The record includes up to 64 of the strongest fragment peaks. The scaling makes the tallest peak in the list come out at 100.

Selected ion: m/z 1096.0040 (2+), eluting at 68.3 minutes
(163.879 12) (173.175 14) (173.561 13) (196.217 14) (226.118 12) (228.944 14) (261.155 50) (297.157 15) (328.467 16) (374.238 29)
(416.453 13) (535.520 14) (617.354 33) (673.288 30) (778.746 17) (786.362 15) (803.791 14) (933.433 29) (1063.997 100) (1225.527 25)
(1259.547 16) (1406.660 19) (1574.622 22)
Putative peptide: TREGNDLFYEM(ox)SDSGVINK [90%]
Mods: oxidation on M11; Chemical formula: C92H143N25O35S; Theoretical neutral mass: 2189.9899 Da; Error: +1.6 ppm; Matched intensity: 62%; Order not fixed by the main ion series: T1-D6, Y9-E10, M11-D13, S14-V16, N18-K19
Peak annotations: {"261.155": "y2", "374.238": "y3", "617.354": "y6", "673.288": "b6", "786.362": "b7", "933.433": "b8", "1063.997": "parent-CH4SO++", "1225.527": "b10", "1574.622": "b13"}

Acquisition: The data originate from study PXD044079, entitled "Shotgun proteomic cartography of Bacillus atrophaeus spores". Sample from Bacillus atrophaeus ATCC 9372. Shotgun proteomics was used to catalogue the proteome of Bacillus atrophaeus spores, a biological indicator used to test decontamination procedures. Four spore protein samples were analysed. Experimental condition: strain: ATCC 9372; material: spores; extract: SDS-PAGE single band, trypsin digest. Proteins were subjected to digestion with trypsin. Instrument for these spectra: Q Exactive HF.